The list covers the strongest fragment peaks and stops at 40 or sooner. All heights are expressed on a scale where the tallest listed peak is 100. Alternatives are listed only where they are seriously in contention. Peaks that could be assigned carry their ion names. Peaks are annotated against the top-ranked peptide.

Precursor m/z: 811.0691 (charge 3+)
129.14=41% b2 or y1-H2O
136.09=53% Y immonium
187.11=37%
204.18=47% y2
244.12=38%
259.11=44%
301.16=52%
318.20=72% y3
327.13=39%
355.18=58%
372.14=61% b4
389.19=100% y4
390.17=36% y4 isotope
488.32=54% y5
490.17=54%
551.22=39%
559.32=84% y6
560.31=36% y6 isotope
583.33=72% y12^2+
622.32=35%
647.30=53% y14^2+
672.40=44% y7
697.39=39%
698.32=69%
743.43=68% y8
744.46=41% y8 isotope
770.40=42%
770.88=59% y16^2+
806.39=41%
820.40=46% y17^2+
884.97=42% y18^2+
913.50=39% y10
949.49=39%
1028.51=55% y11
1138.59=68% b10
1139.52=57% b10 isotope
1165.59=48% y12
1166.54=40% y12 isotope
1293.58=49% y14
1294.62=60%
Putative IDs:
- AGENYEEVFVGAHDAVAIAVANGK [high, 99%]
Calculated monoisotopic mass: 2430.1816 Da
Error: +1.6 ppm
Explained intensity: 67%
Protein match: Phosphonate ABC transporter, periplasmic phosphonate-binding protein (Tery_0366, Q119I9)
Location: 174-197
Organism: Trichodesmium erythraeum
Neutral mass: 2430.185 Da

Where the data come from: Source organism: Trichodesmium erythraeum IMS101. Sample details: strain: IMS101. Proteolysis was carried out with trypsin. Acquisition was done on Orbitrap Fusion. Fragments were measured at unit resolution, so match them within 0.5 m/z.